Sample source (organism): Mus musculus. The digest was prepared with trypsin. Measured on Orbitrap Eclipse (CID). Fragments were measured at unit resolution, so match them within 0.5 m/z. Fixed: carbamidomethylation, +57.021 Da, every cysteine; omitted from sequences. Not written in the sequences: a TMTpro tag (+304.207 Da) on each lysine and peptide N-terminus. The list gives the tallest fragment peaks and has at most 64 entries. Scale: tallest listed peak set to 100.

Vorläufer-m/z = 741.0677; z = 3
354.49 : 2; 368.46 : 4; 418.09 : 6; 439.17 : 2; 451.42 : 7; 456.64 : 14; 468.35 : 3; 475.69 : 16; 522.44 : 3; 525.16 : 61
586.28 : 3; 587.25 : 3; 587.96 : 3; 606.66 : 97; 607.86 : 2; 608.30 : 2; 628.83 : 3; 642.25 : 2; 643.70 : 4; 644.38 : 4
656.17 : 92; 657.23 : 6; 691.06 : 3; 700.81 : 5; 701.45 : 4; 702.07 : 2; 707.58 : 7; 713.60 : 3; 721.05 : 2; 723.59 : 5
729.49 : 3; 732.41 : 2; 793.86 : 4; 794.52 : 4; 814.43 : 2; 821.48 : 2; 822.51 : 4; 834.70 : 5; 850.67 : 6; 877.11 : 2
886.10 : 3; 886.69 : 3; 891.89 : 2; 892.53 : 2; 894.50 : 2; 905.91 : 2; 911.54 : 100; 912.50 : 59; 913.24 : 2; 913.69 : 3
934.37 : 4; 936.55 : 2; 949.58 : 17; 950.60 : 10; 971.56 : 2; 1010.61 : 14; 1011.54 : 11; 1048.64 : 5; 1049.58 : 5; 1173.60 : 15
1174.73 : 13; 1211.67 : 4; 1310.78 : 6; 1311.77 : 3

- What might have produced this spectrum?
    YGPIVDVYVPLDFYTR (almost certain, 99%)

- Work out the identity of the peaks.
  m/z 439.17: y3
m/z 456.64: y7++
m/z 468.35: b1
m/z 525.16: b2 or b7++
m/z 586.28: y4
m/z 587.25: y9++
m/z 606.66: b8++
m/z 656.17: b9++
m/z 701.45: y5
m/z 814.43: y6
m/z 911.54: y7
m/z 912.50: y7 isotope
m/z 949.58: b6
m/z 950.60: b6 isotope
m/z 1010.61: y8
m/z 1048.64: b7
m/z 1173.60: y9
m/z 1174.73: y9 isotope
m/z 1211.67: b8
m/z 1310.78: b9
m/z 1311.77: b9 isotope

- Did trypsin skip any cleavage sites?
  Missed cleavages: none.

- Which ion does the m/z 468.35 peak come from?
  The m/z 468.35 peak is b1, meaning the first residue (Y), charge 1+.